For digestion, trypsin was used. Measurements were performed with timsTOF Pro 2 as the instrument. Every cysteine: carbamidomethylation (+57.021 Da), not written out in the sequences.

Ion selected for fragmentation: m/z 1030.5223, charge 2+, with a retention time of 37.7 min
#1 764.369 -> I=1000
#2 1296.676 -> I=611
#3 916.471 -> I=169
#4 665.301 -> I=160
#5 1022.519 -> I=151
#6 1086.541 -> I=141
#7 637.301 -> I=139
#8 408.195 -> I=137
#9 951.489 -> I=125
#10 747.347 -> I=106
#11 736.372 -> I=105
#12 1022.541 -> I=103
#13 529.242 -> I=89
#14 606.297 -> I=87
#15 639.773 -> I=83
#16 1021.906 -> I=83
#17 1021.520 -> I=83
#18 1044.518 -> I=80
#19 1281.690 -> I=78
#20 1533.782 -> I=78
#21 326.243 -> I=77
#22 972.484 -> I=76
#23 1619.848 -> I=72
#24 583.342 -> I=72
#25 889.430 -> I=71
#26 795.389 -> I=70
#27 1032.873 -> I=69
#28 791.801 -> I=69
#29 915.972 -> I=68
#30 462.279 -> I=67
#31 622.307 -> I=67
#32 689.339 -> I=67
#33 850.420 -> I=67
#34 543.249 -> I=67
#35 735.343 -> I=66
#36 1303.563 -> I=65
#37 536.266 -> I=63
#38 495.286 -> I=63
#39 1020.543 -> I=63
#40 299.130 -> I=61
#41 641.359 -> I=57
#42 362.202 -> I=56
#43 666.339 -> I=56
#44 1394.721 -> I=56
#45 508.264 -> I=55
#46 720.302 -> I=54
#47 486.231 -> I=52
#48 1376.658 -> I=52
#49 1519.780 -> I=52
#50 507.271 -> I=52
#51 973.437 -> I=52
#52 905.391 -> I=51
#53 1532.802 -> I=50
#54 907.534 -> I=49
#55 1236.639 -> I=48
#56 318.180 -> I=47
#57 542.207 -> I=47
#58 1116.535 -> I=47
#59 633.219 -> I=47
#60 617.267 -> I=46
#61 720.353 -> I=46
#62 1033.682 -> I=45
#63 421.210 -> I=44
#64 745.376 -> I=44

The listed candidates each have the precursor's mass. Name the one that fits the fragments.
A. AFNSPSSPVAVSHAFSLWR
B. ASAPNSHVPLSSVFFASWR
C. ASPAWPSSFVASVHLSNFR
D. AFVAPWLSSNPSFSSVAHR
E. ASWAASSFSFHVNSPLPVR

Candidate B.

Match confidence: 99%
Peaks accounted for: y5 at 666.339, y9 at 1086.541, y11 at 1296.676, y13 at 1532.802, y14 at 1619.848, y16++ at 915.972, y17++ at 951.489, b7 at 665.301, b8 at 764.369, b14 at 1394.721, b17++ at 850.420, y6-H2O at 795.389, b8-NH3 at 747.347, b11-NH3 at 1044.518, b14-NH3++ at 689.339, a8 at 736.372, prec-H2O++ at 1021.520, int SSVF at 421.210